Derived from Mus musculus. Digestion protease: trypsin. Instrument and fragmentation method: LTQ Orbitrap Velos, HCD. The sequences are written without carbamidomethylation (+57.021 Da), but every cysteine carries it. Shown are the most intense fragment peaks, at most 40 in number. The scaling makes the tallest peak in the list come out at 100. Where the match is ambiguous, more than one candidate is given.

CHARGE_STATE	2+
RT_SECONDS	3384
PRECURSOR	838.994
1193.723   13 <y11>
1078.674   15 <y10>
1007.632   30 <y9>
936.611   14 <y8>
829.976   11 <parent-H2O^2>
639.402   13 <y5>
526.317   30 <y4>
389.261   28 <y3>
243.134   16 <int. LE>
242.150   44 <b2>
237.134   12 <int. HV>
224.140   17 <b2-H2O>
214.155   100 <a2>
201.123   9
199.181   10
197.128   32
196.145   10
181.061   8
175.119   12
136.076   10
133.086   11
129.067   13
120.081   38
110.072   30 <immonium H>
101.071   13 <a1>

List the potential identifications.
QILEDAAALIIHHVK(+6.02)
Confidence: secure, 99%